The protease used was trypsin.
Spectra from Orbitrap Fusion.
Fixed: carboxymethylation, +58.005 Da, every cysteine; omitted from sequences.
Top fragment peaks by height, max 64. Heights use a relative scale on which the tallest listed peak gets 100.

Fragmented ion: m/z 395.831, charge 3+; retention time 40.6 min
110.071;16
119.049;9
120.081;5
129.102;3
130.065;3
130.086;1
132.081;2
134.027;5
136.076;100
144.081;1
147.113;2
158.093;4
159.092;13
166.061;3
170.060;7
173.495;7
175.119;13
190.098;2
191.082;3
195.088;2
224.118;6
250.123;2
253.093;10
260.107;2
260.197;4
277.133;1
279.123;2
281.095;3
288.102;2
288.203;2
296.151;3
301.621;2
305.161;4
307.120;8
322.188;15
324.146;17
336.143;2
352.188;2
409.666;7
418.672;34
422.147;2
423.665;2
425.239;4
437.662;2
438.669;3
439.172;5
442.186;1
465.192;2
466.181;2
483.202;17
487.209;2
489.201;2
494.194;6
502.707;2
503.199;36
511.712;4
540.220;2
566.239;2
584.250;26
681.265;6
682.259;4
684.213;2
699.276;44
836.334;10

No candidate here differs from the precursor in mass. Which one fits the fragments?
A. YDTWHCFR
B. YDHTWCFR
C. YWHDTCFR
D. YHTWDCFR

C

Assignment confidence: confident
Peaks accounted for: 110.071 imm(H) | 120.081 imm(F) | 136.076 imm(Y) | 158.093 y1-NH3 | 159.092 imm(W) | 175.119 y1 | 253.093 int. HD | 296.151 int. WH-CO | 301.621 b4^2+ | 305.161 y2-NH3 | 322.188 y2 | 324.146 int. WH | 409.666 y6-H2O^2+ | 418.672 y6^2+ | 439.172 int. WHD | 465.192 y3-H2O | 466.181 y3-NH3 | 483.202 y3 | 487.209 b3 | 502.707 y7-H2O^2+ | 503.199 y7-NH3^2+ | 511.712 y7^2+ | 540.220 int. WHDT | 566.239 y4-H2O | 584.250 y4 | 681.265 y5-H2O | 699.276 y5 | 836.334 y6